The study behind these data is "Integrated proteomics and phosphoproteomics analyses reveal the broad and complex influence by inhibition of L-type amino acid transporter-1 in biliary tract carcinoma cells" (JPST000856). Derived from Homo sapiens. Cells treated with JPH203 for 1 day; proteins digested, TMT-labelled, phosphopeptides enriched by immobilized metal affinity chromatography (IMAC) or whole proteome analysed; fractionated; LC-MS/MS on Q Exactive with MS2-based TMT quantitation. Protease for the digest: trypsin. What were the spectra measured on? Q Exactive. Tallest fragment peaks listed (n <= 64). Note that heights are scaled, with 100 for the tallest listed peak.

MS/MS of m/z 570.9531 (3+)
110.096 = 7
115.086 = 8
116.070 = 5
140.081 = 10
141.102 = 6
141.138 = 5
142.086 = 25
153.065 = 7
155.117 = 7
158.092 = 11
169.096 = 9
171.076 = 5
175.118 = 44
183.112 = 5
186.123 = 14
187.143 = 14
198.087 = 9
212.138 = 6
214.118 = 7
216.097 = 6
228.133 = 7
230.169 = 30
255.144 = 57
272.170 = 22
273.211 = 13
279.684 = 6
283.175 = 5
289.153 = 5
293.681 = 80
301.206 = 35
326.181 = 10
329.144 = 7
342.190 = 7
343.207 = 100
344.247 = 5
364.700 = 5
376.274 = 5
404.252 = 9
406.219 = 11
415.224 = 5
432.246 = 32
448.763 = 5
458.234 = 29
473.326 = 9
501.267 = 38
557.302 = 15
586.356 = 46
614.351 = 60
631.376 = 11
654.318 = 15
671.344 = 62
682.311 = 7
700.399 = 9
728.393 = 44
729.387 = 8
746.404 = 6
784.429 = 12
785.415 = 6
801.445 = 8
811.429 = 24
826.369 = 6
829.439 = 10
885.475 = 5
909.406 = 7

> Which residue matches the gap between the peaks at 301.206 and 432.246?
Gap of 131.040 observed, consistent with residue mass 131.040 for methionine (M).

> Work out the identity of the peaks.
343.207 → y3+
671.344 → y6+
614.351 → b4-H3PO4+
255.144 → y2-NH3+
728.393 → b5-H3PO4+
175.118 → y1+
501.267 → b3-H3PO4+
301.206 → b1+
432.246 → b2+
230.169 → cleaved tag
458.234 → y4+
272.170 → y2+
654.318 → y6-NH3+
557.302 → y5+
186.123 → internal NV-CO
273.211 → a1+
784.429 → y7+
158.092 → y1-NH3+
829.439 → b6-H3PO4+
326.181 → y3-NH3+
404.252 → a2+
198.087 → internal NT-H2O
169.096 → internal AP
214.118 → internal NV
228.133 → internal LN
329.144 → internal NVD
909.406 → b6-H2O+
216.097 → internal NT
826.369 → b5+
141.102 → internal AP-CO
885.475 → y8+

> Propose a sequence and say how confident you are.
1. (+229.16)-AMS(+79.97)LNTLNVDAPR [almost certain]